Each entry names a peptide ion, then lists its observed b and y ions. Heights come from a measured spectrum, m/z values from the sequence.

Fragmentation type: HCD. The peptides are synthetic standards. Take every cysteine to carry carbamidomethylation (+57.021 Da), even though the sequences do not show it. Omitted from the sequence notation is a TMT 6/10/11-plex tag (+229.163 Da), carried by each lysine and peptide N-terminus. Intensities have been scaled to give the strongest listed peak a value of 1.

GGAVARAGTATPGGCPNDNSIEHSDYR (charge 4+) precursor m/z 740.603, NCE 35
175.119: 0.11 <y1>
227.108: 0.02 <y3++>
338.182: 0.90 <y2>
339.154: 0.07 <y5++>
371.232: 0.03 <b6++>
415.250: 0.02 <b3>
453.209: 0.02 <y3>
460.217: 0.02 <y7++>
485.785: 0.03 <b9++>
503.733: 0.03 <y8++>
514.319: 0.04 <b4>
521.304: 0.11 <b10++>
540.241: 0.15 <y4>
560.755: 0.03 <y9++>
571.828: 0.69 <b11++>
585.356: 0.03 <b5>
648.865: 0.16 <b13++>
677.375: 0.41 <b14++>
716.640: 0.03 <y20+++>
723.816: 0.12 <y12++>
757.391: 1.00 <b15++>
806.343: 0.35 <y6>
874.744: 0.13 <b25+++>
909.379: 0.03 <y16++>
919.427: 0.14 <y7>
920.452: 0.29 <b18++>
977.474: 0.09 <b19++>
1006.459: 0.15 <y8>
1020.990: 0.08 <b20++>
1120.502: 0.14 <y9>
1142.053: 0.04 <b22++>
1235.529: 0.09 <y10>
1349.572: 0.04 <y11>
1446.624: 0.08 <y12>

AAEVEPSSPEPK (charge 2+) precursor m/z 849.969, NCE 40
301.207: 0.25 <b1>
372.244: 0.22 <b2>
376.276: 0.09 <y1>
473.328: 1.00 <y2>
501.287: 0.73 <b3>
600.355: 0.35 <b4>
602.371: 0.03 <y3>
699.424: 0.26 <y4>
729.398: 0.50 <b5>
786.456: 0.08 <y5>
826.451: 0.04 <b6>
873.488: 0.04 <y6>
913.483: 0.06 <b7>
970.541: 0.25 <y7>
1000.515: 0.06 <b8>
1099.583: 0.03 <y8>
1198.652: 0.04 <y9>
1226.610: 0.05 <b10>
1398.731: 0.01 <y11>

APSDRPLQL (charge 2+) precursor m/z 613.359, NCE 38
132.102: 0.02 <y1>
260.160: 0.11 <y2>
301.207: 1.00 <b1>
378.714: 0.30 <b5++>
398.260: 0.02 <b2>
427.240: 0.03 <b6++>
470.297: 0.14 <y4>
483.782: 0.06 <b7++>
485.292: 0.11 <b3>
547.811: 0.18 <b8++>
600.319: 0.43 <b4>
626.398: 0.43 <y5>
741.425: 0.05 <y6>
756.420: 0.04 <b5>
828.457: 0.04 <y7>
925.510: 0.75 <y8>

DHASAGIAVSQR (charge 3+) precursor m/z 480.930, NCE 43
175.119: 1.00 <y1>
241.632: 0.61 <b2++>
277.150: 0.17 <b3++>
303.178: 0.06 <y2>
320.666: 0.28 <b4++>
345.197: 0.78 <b1>
384.696: 0.10 <b6++>
390.210: 0.19 <y3>
482.256: 0.75 <b2>
489.278: 0.20 <y4>
553.293: 0.16 <b3>
560.315: 0.37 <y5>
640.325: 0.09 <b4>
673.399: 0.04 <y6>
711.362: 0.07 <b5>
730.421: 0.13 <y7>
768.384: 0.11 <b6>
801.458: 0.04 <y8>
888.490: 0.04 <y9>

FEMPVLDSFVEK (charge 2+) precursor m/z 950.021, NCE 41
376.276: 0.31 <y1>
377.239: 0.35 <b1>
505.318: 0.20 <y2>
506.281: 1.00 <b2>
604.387: 0.12 <y3>
637.322: 0.37 <b3>
734.374: 0.11 <b4>
751.455: 0.05 <y4>
833.443: 0.13 <b5>
838.487: 0.16 <y5>
946.527: 0.03 <b6>
953.514: 0.06 <y6>
1061.554: 0.10 <b7>
1066.598: 0.05 <y7>
1148.586: 0.03 <b8>
1165.667: 0.01 <y8>
1262.719: 0.06 <y9>
1394.723: 0.01 <b10>

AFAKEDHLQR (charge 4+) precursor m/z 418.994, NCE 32
175.119: 0.42 <y1>
277.164: 0.23 <y4++>
301.207: 0.13 <b1>
303.178: 0.29 <y2>
334.677: 0.09 <y5++>
409.233: 0.03 <y8+++>
416.262: 0.64 <y3>
419.905: 0.11 <b7+++>
438.789: 0.24 <b4++>
448.276: 0.37 <b2>
503.310: 0.28 <b5++>
519.313: 0.07 <b3>
553.320: 0.14 <y4>
560.824: 1.00 <b6++>
577.828: 0.05 <y7++>
613.346: 0.05 <y8++>
629.353: 0.12 <b7++>
668.347: 0.08 <y5>
686.880: 0.05 <y9++>
797.390: 0.03 <y6>

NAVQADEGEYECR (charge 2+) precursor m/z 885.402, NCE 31
175.119: 0.28 <y1>
335.150: 0.71 <y2>
344.213: 0.55 <b1>
415.250: 0.76 <b2>
464.192: 0.06 <y3>
514.319: 0.78 <b3>
627.255: 0.39 <y4>
642.377: 0.50 <b4>
713.414: 0.23 <b5>
756.298: 0.03 <y5>
813.320: 0.46 <y6>
828.441: 0.92 <b6>
942.362: 1.00 <y7>
957.484: 0.29 <b7>
1014.505: 0.09 <b8>
1057.389: 0.18 <y8>
1128.426: 0.30 <y9>
1143.548: 0.36 <b9>
1256.485: 0.37 <y10>
1306.611: 0.11 <b10>
1355.553: 0.26 <y11>
1426.590: 0.24 <y12>
1435.654: 0.22 <b11>
1595.685: 0.08 <b12>

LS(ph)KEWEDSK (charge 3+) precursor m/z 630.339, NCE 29
343.254: 0.33 <b1>
376.276: 0.30 <y1>
434.259: 0.22 <b3++>
463.308: 1.00 <y2>
498.780: 0.73 <b4++>
510.253: 0.13 <b2>
578.335: 0.52 <y3>
591.820: 0.32 <b5++>
656.341: 0.22 <b6++>
690.382: 0.67 <y7++>
707.377: 0.27 <y4>
713.855: 0.30 <b7++>
773.881: 0.05 <y8++>
893.457: 0.32 <y5>
1022.499: 0.09 <y6>